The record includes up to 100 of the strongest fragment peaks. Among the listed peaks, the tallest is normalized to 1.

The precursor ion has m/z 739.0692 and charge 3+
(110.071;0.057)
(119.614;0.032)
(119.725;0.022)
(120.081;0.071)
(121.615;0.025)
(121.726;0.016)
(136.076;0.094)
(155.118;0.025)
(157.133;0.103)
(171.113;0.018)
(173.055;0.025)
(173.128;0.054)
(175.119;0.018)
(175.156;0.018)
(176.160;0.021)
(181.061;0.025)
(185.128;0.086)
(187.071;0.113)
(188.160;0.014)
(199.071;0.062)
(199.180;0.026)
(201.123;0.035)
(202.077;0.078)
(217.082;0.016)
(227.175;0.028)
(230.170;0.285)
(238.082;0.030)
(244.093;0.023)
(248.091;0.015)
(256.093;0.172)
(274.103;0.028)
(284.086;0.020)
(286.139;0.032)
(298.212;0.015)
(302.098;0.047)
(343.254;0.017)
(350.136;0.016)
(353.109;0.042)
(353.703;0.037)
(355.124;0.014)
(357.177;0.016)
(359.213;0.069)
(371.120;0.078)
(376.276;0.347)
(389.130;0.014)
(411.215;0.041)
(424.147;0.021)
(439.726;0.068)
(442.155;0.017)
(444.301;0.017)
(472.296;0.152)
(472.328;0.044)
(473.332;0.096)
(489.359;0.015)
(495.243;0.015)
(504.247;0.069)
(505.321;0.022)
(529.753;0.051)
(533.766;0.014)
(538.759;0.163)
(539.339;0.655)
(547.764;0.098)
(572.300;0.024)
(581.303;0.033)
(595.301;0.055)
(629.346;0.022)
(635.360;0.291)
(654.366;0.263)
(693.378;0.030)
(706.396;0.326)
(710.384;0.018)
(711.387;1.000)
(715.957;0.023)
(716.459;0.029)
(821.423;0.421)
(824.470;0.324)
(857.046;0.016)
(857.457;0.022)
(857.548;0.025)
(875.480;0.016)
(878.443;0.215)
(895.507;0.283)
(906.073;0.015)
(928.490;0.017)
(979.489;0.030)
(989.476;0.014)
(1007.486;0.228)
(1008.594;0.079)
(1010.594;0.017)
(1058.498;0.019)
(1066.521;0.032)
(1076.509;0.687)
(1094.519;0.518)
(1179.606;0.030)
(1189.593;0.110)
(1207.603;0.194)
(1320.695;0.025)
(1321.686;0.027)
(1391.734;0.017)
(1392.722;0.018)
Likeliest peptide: [TMT6plex]-EIYADGESIIALGDYK[TMT6plex] (confidence 0.99)
Calculated monoisotopic mass: 2214.1826 Da
Precursor mass error: +1.4 ppm
Bond coverage: 15 of 15
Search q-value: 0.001
Order not shown by the fragments: none
Fragment matches: 711.387 = y4; 1076.509 = b8-18; 539.339 = y2; 1094.519 = b8; 821.423 = b5; 376.276 = y1; 706.396 = b4; 824.470 = y5; 635.360 = b3; 230.170 = tag ion; 895.507 = y6; 654.366 = y3; 1007.486 = b7; 878.443 = b6; 1207.603 = b9; 256.093 = int. GES-18; 472.296 = b2; 187.071 = int. AD; 1189.593 = b9-18; 157.133 = int. IA-28; 136.076 = immonium Y; 185.128 = int. IA; 1008.594 = y7; 359.213 = b1; 199.071 = int. ES-18; 173.128 = int. SI-28; 302.098 = int. DGE; 201.123 = int. SI; 1066.521 = a8; 286.139 = int. LGD; 1179.606 = a9; 979.489 = a7; 693.378 = y4-18; 274.103 = int. GES; 227.175 = int. II; 199.180 = int. II-28; 1320.695 = b10; 173.055 = int. DG; 244.093 = int. ADG; 284.086 = int. DGE-18; 171.113 = int. LG; 1391.734 = b11; 444.301 = a2; 350.136 = int. YAD; 217.082 = int. ES; 357.177 = int. ALGD; 298.212 = int. IIA; 389.130 = int. DGES; 989.476 = b7-18

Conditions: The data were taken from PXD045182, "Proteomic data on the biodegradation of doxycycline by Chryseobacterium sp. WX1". Sample source (organism): Chryseobacterium sp. P567. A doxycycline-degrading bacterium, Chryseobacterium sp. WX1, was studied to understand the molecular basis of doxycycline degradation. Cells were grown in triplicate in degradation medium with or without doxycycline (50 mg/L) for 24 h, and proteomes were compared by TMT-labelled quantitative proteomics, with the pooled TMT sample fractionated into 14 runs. Proteolysis: trypsin. MS/MS on Orbitrap Exploris 480, fragmentation by HCD.